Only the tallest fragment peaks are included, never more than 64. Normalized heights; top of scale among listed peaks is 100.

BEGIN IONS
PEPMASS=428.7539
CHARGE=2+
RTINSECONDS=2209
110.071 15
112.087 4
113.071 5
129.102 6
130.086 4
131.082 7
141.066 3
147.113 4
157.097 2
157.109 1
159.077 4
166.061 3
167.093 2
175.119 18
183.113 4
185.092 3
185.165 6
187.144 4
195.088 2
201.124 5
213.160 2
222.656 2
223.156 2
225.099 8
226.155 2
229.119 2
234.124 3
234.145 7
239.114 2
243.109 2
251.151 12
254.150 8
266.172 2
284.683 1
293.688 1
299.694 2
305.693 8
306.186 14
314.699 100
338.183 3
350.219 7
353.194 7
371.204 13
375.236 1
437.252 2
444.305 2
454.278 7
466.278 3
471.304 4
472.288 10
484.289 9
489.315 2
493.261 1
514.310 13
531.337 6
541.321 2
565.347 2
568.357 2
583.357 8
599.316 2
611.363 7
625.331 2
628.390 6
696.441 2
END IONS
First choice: LDPSIRR - likely
Assignments: 314.699: y5^2; 175.119: y1; 306.186: y5-17^2; 514.310: y4-17; 305.693: y5-18^2; 454.278: int PSIR; 611.363: y5-17; 531.337: y4; 628.390: y5; 201.124: a2; 112.087: imm. R-17; 185.092: int PS; 266.172: y4^2; 229.119: b2; 157.097: int PS-28; 444.305: y3; 157.109: y1-18
Another precursor seems to contribute: GTLVLHSK/2 at m/z 427.76, with 147.113: y1; 159.077: b2; 234.145: y2; 371.204: y3; 484.289: y4; 583.357: y5; 696.441: y6

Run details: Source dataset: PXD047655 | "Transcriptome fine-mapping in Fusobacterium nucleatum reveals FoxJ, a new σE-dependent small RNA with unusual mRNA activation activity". Sample: Fusobacterium nucleatum subsp. nucleatum ATCC 23726. Sample details: strain: ATCC 23726; material: cells; genome: NZ_CP028109.1. Proteins were digested with trypsin. For these measurements the instrument was Orbitrap Fusion and fragmentation was done by HCD.